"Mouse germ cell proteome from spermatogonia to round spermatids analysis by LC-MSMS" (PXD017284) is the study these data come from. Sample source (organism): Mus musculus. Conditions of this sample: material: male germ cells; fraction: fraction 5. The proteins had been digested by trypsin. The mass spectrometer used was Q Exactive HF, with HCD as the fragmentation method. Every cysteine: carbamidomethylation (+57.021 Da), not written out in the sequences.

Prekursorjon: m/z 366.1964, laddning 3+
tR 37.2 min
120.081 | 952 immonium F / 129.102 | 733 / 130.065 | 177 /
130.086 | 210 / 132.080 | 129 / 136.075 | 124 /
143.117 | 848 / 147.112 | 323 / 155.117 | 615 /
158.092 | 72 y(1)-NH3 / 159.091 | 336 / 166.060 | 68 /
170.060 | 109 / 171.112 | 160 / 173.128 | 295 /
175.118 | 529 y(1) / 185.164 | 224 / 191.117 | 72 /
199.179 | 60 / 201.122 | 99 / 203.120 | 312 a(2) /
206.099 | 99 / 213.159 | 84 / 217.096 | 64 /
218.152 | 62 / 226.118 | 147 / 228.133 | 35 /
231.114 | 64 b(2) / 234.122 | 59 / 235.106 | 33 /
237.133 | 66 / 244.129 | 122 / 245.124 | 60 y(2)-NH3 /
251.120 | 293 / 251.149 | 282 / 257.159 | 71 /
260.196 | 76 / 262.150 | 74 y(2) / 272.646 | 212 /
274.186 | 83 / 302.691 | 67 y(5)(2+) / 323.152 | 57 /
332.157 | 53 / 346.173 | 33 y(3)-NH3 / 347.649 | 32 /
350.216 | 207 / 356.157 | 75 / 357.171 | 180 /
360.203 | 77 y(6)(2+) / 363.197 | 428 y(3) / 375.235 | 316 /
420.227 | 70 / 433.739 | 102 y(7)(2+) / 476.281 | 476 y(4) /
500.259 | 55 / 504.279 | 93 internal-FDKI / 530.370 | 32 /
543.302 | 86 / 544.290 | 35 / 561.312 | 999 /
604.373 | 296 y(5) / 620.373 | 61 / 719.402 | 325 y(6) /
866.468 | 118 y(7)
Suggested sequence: VMFDKITSR, secure, 99%
Modified residues: none
Molecular formula: C48H81N13O14S
Intensity explained: 32%
Bonds covered: 7 of 8
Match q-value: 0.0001
From protein: Ribonucleoside-diphosphate reductase large subunit (Rrm1, P07742)
Residues: 13-21
Species: Mus musculus
Precursor neutral mass: 1095.567 Da
Order not fixed by the main ion series: V1-M2